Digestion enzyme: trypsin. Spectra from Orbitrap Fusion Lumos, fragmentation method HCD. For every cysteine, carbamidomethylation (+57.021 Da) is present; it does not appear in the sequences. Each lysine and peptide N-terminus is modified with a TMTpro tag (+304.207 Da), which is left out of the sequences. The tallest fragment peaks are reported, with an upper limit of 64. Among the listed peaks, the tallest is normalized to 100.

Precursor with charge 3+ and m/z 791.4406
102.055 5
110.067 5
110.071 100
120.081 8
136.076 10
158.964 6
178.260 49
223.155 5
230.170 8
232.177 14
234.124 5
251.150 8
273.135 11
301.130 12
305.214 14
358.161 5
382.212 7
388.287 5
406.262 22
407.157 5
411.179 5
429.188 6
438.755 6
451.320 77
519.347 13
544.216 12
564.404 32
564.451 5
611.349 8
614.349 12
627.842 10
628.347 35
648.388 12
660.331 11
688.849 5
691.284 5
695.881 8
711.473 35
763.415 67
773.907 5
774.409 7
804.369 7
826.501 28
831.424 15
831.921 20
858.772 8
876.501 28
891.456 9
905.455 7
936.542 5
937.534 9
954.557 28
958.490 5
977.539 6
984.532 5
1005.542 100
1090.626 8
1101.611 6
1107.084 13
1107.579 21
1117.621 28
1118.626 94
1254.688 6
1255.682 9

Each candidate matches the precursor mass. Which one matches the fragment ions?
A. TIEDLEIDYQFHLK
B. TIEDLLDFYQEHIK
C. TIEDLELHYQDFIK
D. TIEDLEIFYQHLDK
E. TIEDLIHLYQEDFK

Best fit: C

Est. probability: 99%
Matched peaks: 451.320 [y1+ +K]; 564.404 [y2+ +I]; 711.473 [y3+ +F]; 826.501 [y4+ +D]; 954.557 [y5+ +Q]; 1117.621 [y6+ +Y]; 1254.688 [y7+ +H]; 627.842 [y7++]; 406.262 [b1+ +T]; 519.347 [b2+ +I]; 648.388 [b3+ +E]; 763.415 [b4+ +D]; 876.501 [b5+ +L]; 1005.542 [b6+ +E]; 1118.626 [b7+ +L]; 1255.682 [b8+ +H]; 628.347 [b8++]; 773.907 [b10++ +YQ]; 831.424 [b11++ +D]; 936.542 [y5-H2O+]; 937.534 [y5-NH3+]; 1090.626 [a7+]; 223.155 [int(LH-CO)]; 251.150 [int(LH)]; 273.135 [int(HY-CO)]; 301.130 [int(HY)]; 358.161 [int(IED)]; 407.157 [int(YQD)]; 429.188 [int(HYQ)]; 544.216 [int(HYQD)]; 102.055 [Imm-E]; 110.071 [Imm-H]; 120.081 [Imm-F]; 136.076 [Imm-Y]; 305.214 [whole tag]; 774.409 [b10++ isotope]; 831.921 [b11++ isotope]